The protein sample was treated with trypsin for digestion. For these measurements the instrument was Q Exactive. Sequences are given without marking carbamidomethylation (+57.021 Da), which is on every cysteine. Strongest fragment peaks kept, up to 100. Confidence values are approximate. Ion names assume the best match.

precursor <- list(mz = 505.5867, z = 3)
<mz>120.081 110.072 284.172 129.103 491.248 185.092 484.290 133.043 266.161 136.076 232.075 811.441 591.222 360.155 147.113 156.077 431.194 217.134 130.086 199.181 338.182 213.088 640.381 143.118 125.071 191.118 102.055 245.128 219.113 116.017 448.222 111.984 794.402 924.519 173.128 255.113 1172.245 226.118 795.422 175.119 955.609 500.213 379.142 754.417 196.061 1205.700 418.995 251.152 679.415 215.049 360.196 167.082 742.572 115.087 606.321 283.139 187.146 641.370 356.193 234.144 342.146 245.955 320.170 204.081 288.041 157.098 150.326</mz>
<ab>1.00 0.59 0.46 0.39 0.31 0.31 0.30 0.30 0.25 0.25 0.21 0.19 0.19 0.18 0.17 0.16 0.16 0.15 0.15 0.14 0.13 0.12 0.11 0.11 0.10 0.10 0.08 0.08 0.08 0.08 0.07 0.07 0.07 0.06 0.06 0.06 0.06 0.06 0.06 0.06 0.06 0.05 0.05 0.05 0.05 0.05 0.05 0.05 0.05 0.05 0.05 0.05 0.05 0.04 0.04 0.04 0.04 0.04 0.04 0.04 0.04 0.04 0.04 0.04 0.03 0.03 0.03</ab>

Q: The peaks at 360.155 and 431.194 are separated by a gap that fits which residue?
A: Between the peaks lies a gap of 71.039, matching alanine (A), for which the residue mass is 71.037.

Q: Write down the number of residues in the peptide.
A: It contains 14 residues.

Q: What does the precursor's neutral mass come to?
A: Taking the proton mass 1.00728 off the m/z and then multiplying by 3 gives 1513.738 Da.

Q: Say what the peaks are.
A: immonium H at 110.072, immonium F at 120.081, y1-H2O at 129.103, y1-NH3 at 130.086, immonium C(cam) at 133.043, y1 at 147.113, GV internal at 157.098, a2 at 185.092, FA-CO internal at 191.118, AC-CO internal at 204.081, b2 at 213.088, PF-CO internal at 217.134, FA internal at 219.113, AC internal at 232.075, PF internal at 245.128, LH internal at 251.152, y2-H2O at 266.161, y2 at 284.172, SLH-H2O internal at 320.170, SLH internal at 338.182, b3-H2O at 342.146, b3 at 360.155, FAC internal at 379.142, b4 at 431.194, y4 at 484.290, b5 at 591.222, y6 at 640.381, y7 at 754.417, y8-NH3 at 794.402, y8 at 811.441, y9 at 924.519

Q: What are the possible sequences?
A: DPFACIGNGVSLHK
Estimated confidence: near certain, 99%

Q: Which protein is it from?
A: Arginine deiminase (arcA, S6A2A1, Treponema pedis), residues 162 to 175.

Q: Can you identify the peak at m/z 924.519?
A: The signal at m/z 924.519 corresponds to y9, namely the last 9 residues (IGNGVSLHK), charge 1+.

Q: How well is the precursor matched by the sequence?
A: The computed m/z is 505.5855; the error is therefore +2.3 ppm.

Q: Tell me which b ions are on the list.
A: b2, b3, b4 and b5.